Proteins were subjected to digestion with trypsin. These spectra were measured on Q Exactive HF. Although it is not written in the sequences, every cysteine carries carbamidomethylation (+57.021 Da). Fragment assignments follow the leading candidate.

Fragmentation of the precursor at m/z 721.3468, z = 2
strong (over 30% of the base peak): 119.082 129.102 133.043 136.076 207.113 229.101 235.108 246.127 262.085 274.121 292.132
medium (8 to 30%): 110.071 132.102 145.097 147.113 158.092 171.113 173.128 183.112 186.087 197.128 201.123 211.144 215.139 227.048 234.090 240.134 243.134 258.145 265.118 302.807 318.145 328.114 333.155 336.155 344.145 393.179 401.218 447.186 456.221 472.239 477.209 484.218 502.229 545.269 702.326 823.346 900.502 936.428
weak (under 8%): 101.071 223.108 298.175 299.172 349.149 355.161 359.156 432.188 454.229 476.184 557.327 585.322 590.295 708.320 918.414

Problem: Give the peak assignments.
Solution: 132.102 = y1 | 292.132 = y2 | 393.179 = y3 | 235.108 = b2 | 336.155 = b3 | 708.320 = b6 | 823.346 = b7 | 936.428 = b8 | 274.121 = y2-H2O | 318.145 = b3-H2O | 447.186 = b4-H2O | 918.414 = b8-H2O | 207.113 = a2 | 344.145 = internal DDL | 359.156 = internal KDD | 472.239 = internal KDDL | 133.043 = C(cam) immonium | 136.076 = Y immonium

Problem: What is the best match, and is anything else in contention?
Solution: AYTEKDDLITCL
Conf.: near certain

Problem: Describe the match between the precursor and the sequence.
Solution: From the calculated m/z, 721.3476, an error of -1.1 ppm follows.